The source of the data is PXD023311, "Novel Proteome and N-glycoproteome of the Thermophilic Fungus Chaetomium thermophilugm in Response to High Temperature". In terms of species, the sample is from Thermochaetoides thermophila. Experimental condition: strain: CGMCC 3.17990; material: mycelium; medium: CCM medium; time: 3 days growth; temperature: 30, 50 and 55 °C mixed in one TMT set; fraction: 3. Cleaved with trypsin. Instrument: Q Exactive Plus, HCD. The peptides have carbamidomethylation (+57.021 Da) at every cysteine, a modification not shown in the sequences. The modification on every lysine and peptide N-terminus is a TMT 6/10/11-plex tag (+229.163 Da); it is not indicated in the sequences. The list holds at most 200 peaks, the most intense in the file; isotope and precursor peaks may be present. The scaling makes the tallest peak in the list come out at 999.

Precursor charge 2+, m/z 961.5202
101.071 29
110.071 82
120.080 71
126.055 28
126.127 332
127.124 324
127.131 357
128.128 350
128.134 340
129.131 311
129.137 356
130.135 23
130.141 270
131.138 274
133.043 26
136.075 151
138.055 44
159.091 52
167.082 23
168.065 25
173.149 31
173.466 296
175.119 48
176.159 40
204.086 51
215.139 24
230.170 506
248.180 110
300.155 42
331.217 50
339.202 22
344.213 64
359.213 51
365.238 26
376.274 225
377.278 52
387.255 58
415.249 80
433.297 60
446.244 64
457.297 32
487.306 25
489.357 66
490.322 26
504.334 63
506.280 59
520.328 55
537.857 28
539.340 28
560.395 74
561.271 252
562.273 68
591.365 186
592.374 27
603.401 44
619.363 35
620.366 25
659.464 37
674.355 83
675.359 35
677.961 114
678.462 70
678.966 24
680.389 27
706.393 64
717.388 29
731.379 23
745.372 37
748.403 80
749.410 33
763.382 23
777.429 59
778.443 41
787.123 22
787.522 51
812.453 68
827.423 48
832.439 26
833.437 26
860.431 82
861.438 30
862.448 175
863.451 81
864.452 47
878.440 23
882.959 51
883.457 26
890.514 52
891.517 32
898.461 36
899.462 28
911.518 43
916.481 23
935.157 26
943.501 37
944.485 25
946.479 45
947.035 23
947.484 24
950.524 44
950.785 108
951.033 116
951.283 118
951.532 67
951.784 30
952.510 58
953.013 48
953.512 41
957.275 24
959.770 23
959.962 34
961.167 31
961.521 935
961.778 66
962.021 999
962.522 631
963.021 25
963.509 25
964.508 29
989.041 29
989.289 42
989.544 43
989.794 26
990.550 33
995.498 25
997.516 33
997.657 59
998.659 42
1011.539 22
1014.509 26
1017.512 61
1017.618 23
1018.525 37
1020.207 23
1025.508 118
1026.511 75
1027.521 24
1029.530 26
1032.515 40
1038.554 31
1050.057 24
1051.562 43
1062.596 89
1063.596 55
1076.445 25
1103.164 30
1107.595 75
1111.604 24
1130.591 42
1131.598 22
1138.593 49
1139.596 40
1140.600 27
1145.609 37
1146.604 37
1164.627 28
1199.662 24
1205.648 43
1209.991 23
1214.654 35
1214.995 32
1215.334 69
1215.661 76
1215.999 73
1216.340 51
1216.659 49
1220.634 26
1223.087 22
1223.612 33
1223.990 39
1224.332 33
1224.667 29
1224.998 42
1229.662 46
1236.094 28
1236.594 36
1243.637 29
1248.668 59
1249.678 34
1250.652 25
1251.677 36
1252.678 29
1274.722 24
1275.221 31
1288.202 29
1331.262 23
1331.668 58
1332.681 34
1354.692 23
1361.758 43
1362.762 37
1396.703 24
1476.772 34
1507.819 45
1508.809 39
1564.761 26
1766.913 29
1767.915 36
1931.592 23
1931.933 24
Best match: TN[Deamidated]DLWTALADASGK [0.99]
Mods: deamidation on N2; Elemental formula: C79[13C]8H138N18[15N]2O28; Mass error: +3.1 ppm; Matched intensity: 56%; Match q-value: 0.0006; Taxon: Chaetomium thermophilum; Precursor neutral mass: 1921.026 Da
Peak labels: parent^2+ isotope 962.021, parent^2+ 961.521, parent^2+ 2nd isotope 962.522, whole tag 230.170, reporter ion 127.131, reporter ion 129.137, reporter ion 128.128, reporter ion 128.134, reporter ion 126.127, reporter ion 127.124, reporter ion 129.131, reporter ion 131.138, reporter ion 130.141, b3 561.271, y1 376.274, y4 591.365, y9 1062.596, b4 674.355, b5 860.431, b3 isotope 562.273, y5 706.393, b2 446.244, y2 433.297, y10 1248.668, y6 777.429, b10 1331.668, parent-18^2+ 952.510, y9 isotope 1063.596, y3 520.328, y7 890.514, W immonium 159.091, y1 isotope 377.278, b1 331.217, parent-18^2+ isotope 953.013, y11 1361.758, LAD internal 300.155, parent-18^2+ 2nd isotope 953.512, b7 1032.515, b8 isotope 1146.604, b8 1145.609, y11 isotope 1362.762, b4 isotope 675.359, y10 isotope 1249.678, b10 isotope 1332.681, y7 isotope 891.517, b5 isotope 861.438, y4 isotope 592.374, b7-18 1014.509, a5 832.439, a5 isotope 833.437, parent^2+ 3rd isotope 963.021, reporter ion 130.135